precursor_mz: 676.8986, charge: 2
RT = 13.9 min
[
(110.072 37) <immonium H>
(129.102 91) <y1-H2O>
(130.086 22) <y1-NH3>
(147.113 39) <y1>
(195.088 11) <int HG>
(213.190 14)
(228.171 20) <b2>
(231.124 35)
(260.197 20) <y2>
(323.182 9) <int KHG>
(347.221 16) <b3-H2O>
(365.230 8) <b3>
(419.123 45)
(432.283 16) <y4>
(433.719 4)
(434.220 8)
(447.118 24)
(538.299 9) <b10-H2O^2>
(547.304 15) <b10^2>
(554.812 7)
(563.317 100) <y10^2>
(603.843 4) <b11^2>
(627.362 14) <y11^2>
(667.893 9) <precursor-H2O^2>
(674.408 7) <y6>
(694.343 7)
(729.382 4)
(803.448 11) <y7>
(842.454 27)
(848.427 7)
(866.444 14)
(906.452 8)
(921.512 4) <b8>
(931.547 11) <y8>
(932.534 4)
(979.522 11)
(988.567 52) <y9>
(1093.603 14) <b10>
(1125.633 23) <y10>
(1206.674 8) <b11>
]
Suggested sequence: VKHGKEIETAIK 0.99
Calculated mass: 1351.7823 Da
Share of listed intensity explained: 72%
Backbone bonds with an ion: 9 of 11
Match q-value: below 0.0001
Precursor neutral mass: 1351.783 Da
Order not shown by the fragments: I7-E8, T9-A10

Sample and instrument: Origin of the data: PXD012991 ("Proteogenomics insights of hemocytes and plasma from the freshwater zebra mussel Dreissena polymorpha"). The sample is from Dreissena polymorpha. The digestion used trypsin. Acquisition was done on Q Exactive.